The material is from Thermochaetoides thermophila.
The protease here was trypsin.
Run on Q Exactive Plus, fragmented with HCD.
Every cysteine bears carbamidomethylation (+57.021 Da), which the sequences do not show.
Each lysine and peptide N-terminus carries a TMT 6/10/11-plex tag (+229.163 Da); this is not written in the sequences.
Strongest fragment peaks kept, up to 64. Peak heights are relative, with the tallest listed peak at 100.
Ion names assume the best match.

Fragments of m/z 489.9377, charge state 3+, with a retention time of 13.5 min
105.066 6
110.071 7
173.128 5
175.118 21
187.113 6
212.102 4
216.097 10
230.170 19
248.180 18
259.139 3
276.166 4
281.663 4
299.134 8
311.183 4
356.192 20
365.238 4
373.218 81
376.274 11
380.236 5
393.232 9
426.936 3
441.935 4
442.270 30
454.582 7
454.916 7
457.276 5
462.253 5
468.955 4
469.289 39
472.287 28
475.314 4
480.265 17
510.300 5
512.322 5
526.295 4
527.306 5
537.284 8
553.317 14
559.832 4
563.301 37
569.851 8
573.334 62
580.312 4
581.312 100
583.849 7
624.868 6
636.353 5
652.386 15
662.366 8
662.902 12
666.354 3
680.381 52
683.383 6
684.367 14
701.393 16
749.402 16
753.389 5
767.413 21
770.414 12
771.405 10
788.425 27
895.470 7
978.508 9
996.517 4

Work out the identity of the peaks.
175.118 is y1+, 276.166 is y2+, 373.218 is y3+, 187.113 is y3++, 472.287 is y4+, 573.334 is y5+, 701.393 is y6+, 788.425 is y7+, 393.232 is b1+, 480.265 is b2+, 581.312 is b3+, 680.381 is b4+, 767.413 is b5+, 895.470 is b6+, 996.517 is b7+, 259.139 is y2-NH3+, 356.192 is y3-NH3+, 683.383 is y6-H2O+, 684.367 is y6-NH3+, 770.414 is y7-H2O+, 771.405 is y7-NH3+, 462.253 is b2-H2O+, 563.301 is b3-H2O+, 662.366 is b4-H2O+, 749.402 is b5-H2O+, 978.508 is b7-H2O+, 365.238 is a1+, 553.317 is a3+, 652.386 is a4+, 216.097 is int(SQ), 230.170 is intact tag

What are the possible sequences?
YSTVSQTVPTR
Match confidence: secure, 99%
Other contenders: none

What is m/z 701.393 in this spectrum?
You are looking at y6+ at m/z 701.393, which corresponds to the last 6 residues (QTVPTR), charge 1+.

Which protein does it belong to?
Maintenance of telomere capping protein 1 (CTHT_0074470, G0SI47, Chaetomium thermophilum), residues 400 to 410.

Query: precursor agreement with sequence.
Against the calculated m/z of 489.9383, the error is -1.3 ppm.